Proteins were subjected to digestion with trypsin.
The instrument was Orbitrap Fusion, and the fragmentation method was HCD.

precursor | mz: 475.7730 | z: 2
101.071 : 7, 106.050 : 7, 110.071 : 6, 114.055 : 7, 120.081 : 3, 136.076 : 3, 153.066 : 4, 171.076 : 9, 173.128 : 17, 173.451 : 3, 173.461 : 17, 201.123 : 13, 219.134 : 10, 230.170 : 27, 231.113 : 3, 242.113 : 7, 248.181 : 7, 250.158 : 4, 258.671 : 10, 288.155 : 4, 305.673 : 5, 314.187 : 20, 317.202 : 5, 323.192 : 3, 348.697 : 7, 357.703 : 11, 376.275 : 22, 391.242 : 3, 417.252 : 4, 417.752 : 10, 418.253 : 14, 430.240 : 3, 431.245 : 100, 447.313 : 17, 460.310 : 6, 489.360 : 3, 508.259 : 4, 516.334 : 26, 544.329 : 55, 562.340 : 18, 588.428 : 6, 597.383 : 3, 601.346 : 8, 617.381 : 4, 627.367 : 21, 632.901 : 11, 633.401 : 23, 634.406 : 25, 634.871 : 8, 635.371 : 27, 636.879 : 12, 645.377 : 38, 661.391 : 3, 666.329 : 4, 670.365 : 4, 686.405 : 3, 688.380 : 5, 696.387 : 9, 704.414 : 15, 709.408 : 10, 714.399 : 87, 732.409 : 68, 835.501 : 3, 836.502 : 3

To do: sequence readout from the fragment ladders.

Charge 2+ and m/z 475.7730 put the neutral mass of the precursor at 949.531 Da.

b series, read from the N-terminus, beginning at a proton (1.007):
b1 317.202: +316.195 = S with the terminal +229.16
b2 431.245: +114.043 = N
b3 544.329: +113.084 = L/I
b4 645.377: +101.048 = T
b5 732.409: +87.032 = S
From: last b ion; to: whole peptide (MH+ - H2O); difference: 200.12 = a gap that may be L/I + S, or T + V (this step gives no order)

So far the sequence reads (tmt)-SNLTS[gap 200.12], with masses in place of the unread parts. Each L may be isoleucine.

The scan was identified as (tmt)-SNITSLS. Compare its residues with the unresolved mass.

LS accounts for the 200.12 gap (calc. 200.116).
Peptide mass: 949.528 Da (calculated).

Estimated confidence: 0.98
Peaks accounted for: 106.050 is y1; 201.123 is y2-H2O; 219.134 is y2; 230.170 is intact tag; 288.155 is y3-H2O; 317.202 is b1; 431.245 is b2; 516.334 is a3; 544.329 is b3; 617.381 is a4; 627.367 is b4-H2O; 645.377 is b4; 704.414 is a5; 714.399 is b5-H2O; 732.409 is b5